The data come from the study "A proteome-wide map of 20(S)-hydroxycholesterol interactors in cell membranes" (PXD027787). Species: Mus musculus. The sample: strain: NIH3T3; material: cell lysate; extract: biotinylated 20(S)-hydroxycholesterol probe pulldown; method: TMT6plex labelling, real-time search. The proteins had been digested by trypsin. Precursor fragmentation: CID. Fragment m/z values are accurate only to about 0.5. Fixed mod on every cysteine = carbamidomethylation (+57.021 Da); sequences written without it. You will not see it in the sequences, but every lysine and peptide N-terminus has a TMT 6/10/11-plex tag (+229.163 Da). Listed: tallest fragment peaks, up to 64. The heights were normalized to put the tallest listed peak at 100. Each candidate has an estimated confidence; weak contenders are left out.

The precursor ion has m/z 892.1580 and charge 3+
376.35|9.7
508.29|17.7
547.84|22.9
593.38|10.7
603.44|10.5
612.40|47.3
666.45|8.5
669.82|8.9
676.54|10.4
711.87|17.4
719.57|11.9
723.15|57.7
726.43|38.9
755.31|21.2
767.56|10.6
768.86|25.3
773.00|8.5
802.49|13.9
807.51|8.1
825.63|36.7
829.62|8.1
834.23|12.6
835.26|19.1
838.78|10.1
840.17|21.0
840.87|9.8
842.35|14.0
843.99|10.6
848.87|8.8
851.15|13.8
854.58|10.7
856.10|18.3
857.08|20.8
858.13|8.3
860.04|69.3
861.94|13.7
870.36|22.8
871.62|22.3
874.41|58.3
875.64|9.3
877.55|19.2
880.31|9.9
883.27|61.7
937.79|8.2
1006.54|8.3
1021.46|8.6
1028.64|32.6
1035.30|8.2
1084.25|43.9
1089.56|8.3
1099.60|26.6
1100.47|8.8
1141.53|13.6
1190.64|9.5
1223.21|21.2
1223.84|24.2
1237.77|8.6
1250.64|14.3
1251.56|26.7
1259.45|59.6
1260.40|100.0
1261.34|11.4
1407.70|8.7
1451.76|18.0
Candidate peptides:
* YDGKWEVDEMKETK (99%)
Modified residues: only the fixed ones
Chemical formula: C109[13C]16H196N22[15N]4O35S
Calculated mass: 2673.4495 Da
Share of listed intensity explained: 26%
Backbone bonds with an ion: 8 of 13
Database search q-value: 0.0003
Source protein: Calnexin (Canx, P35564)
Protein positions: 101-114
Taxon: Mus musculus
Measured neutral mass: 2673.452 Da
Residues whose order the peaks leave open: Y1-D2, G3-E6, M10-K11
Peak identities:
y(1) 376.35
y(5)^2+ 547.84
y(6) 1223.84
y(6)^2+ 612.40
y(7)^2+ 669.82
y(8)^2+ 719.57
y(12)^2+ 1084.25
y(12)^3+ 723.15
b(2) 508.29
b(6) 1237.77
b(8) 1451.76
b(8)^2+ 726.43
b(11)^2+ 1035.30
b(12)^2+ 1099.60